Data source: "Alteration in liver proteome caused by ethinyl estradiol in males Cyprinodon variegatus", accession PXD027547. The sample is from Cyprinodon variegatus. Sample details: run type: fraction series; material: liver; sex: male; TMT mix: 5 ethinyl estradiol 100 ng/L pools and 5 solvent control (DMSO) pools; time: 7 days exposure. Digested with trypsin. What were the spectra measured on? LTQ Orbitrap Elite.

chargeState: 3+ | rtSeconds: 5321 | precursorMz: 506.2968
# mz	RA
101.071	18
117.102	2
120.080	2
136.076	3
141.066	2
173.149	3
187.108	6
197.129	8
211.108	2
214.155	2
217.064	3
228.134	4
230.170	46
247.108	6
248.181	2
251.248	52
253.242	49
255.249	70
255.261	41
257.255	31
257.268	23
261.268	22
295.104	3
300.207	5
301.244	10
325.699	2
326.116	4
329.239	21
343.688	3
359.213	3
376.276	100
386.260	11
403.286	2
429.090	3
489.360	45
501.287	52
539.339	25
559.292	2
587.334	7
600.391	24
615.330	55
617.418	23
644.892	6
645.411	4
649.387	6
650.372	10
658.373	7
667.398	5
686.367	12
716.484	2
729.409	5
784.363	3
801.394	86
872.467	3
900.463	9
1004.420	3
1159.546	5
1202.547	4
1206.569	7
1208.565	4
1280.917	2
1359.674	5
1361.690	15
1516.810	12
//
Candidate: [+229.1629]-VGDNADVQIK[+229.1629] - very high, 99%
Mods: a TMT 6/10/11-plex tag on the N-terminus and a TMT 6/10/11-plex tag on K10
Monoisotopic mass: 1515.8663 Da
Fragment assignments:
Q immonium 101.071
internal-VQ 228.134
intact tag 230.170
a(1) 301.244
b(1) 329.239
y(1) 376.276
b(2) 386.260
y(2) 489.360
b(3) 501.287
a(4) 587.334
y(3)-NH3 600.391
b(4) 615.330
y(3) 617.418
a(5) 658.373
b(5) 686.367
y(4) 716.484
b(6)-NH3 784.363
b(6) 801.394
a(7) 872.467
b(7) 900.463